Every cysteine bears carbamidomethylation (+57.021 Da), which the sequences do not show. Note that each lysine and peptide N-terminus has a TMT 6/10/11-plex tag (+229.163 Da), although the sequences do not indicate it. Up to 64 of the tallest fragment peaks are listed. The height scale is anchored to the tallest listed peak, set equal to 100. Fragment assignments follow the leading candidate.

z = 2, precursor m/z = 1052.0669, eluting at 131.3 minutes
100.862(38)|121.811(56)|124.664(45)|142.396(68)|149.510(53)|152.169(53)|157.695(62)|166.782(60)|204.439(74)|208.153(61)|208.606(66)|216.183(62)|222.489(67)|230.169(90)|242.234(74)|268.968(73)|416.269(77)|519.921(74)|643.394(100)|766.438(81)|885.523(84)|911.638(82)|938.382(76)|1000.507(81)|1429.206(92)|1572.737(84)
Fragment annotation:
m/z 1000.507: y9
m/z 416.269: b2 +VS
m/z 643.394: b4 +VQ
m/z 885.523: b6 +LE
m/z 230.169: whole tag
Ranking:
1. VSVQLEAFPDNSAELVR, probability 90%
Modifications: only the fixed ones | Molecular formula: C90[13C]4H152N23[15N]O30 | Monoisotopic mass: 2102.1211 Da | Precursor error: -0.9 ppm | Intensity explained: 24% | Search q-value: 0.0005 | Source protein: Pregnancy zone protein-like (PZP, A0ABI7YCX2) | Protein positions: 831-847 | Organism: Felis catus | Residues whose order the peaks leave open: V1-S2, V3-Q4, L5-E6, A7-F8, P9-R17

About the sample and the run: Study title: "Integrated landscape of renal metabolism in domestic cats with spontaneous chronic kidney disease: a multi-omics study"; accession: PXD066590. Species: Felis catus. The sample: material: kidney medulla. Protease for the digest: trypsin. These spectra were measured on Orbitrap Fusion Lumos.